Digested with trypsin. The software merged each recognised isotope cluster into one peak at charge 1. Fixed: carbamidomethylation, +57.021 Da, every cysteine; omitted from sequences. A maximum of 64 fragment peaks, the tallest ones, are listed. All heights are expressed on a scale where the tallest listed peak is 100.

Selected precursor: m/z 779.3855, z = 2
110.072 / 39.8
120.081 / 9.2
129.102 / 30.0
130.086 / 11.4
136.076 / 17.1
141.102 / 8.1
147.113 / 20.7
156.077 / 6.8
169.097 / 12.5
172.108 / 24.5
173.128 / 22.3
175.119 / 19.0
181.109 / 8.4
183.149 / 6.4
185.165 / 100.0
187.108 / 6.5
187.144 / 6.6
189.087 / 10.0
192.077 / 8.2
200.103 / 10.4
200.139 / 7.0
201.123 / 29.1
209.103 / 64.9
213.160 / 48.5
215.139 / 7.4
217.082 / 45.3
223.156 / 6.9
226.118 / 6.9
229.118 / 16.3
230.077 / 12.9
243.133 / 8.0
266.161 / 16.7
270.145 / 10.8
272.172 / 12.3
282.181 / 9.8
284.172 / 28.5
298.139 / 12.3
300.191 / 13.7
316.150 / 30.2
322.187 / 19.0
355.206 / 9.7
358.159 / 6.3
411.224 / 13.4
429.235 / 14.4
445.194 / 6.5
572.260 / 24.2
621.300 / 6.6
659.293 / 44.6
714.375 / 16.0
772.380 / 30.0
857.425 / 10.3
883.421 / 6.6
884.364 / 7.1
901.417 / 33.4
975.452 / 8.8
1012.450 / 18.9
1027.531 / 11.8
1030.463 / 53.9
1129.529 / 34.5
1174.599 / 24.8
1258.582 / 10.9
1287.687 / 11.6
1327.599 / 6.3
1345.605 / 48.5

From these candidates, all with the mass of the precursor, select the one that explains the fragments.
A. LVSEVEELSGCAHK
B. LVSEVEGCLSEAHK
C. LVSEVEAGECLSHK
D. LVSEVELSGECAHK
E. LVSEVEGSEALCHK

A fits best.

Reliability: 99%
Ion assignments: imm H 110.072; y1-H2O 129.102; y1-NH3 130.086; y1 147.113; int VS-H2O 169.097; int LS-CO 173.128; int AH-CO 181.109; a2 185.165; int VS 187.108; int SE-CO 189.087; int LS 201.123; int AH 209.103; b2 213.160; int EL-CO 215.139; int SE 217.082; int EV 229.118; int EL 243.133; y2-H2O 266.161; b3-H2O 282.181; y2 284.172; int VSE-H2O 298.139; b3 300.191; int VSE 316.150; y3 355.206; int EVE 358.159; b4-H2O 411.224; b4 429.235; int SEVE 445.194; y5 572.260; y6 659.293; y7 772.380; y8 901.417; y9-H2O 1012.450; y9 1030.463; y10 1129.529; y11 1258.582; y12-H2O 1327.599; y12 1345.605